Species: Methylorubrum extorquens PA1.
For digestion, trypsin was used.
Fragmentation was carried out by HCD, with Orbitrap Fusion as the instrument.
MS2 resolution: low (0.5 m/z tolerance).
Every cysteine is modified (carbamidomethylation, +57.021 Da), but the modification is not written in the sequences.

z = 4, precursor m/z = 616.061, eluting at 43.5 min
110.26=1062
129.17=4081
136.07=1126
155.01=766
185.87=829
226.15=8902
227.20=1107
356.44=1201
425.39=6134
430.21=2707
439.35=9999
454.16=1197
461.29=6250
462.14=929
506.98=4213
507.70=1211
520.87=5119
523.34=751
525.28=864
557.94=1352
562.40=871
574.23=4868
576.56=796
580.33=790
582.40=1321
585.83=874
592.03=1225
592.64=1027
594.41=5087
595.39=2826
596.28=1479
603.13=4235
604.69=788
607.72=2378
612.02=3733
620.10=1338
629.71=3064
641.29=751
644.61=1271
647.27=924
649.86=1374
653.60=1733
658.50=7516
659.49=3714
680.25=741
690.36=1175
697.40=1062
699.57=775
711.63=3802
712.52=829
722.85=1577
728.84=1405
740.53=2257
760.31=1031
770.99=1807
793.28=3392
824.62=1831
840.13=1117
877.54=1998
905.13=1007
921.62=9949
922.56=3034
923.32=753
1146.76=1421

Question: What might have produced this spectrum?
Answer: GASRPIASHYFQPKPGGDMAAFR (99%)

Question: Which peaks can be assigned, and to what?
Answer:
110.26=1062 [immonium H]
129.17=4081 [b(2)]
136.07=1126 [immonium Y]
155.01=766 [?]
185.87=829 [?]
226.15=8902 [?]
227.20=1107 [?]
356.44=1201 [?]
425.39=6134 [?]
430.21=2707 [?]
439.35=9999 [b(9)++ or b(12)+++]
454.16=1197 [?]
461.29=6250 [y(9)++]
462.14=929 [?]
506.98=4213 [?]
507.70=1211 [?]
520.87=5119 [b(10)++]
523.34=751 [?]
525.28=864 [y(10)++]
557.94=1352 [?]
562.40=871 [?]
574.23=4868 [y(11)++]
576.56=796 [?]
580.33=790 [?]
582.40=1321 [b(6)]
585.83=874 [?]
592.03=1225 [?]
592.64=1027 [?]
594.41=5087 [b(11)++]
595.39=2826 [y(5)]
596.28=1479 [y(5) isotope]
603.13=4235 [?]
604.69=788 [?]
607.72=2378 [?]
612.02=3733 [prec-H2O++++]
620.10=1338 [?]
629.71=3064 [?]
641.29=751 [?]
644.61=1271 [?]
647.27=924 [?]
649.86=1374 [?]
653.60=1733 [b(7)]
658.50=7516 [b(12)++]
659.49=3714 [?]
680.25=741 [?]
690.36=1175 [?]
697.40=1062 [?]
699.57=775 [?]
711.63=3802 [y(13)++]
712.52=829 [?]
722.85=1577 [?]
728.84=1405 [?]
740.53=2257 [b(8)]
760.31=1031 [?]
770.99=1807 [b(14)++]
793.28=3392 [y(14)++]
824.62=1831 [?]
840.13=1117 [?]
877.54=1998 [b(9)]
905.13=1007 [y(16)++]
921.62=9949 [y(9)]
922.56=3034 [y(9) isotope]
923.32=753 [?]
1146.76=1421 [y(11)]

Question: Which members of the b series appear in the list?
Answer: b2, b6, b7, b8, b9, b10, b11, b12 and b14.

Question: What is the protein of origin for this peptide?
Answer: Fdh4A (fdh4A, A9QH35), residues 268 to 290 (shared; other genes: 2).

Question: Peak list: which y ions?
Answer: y5, y9, y10, y11, y13, y14 and y16.

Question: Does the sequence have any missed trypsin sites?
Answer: None.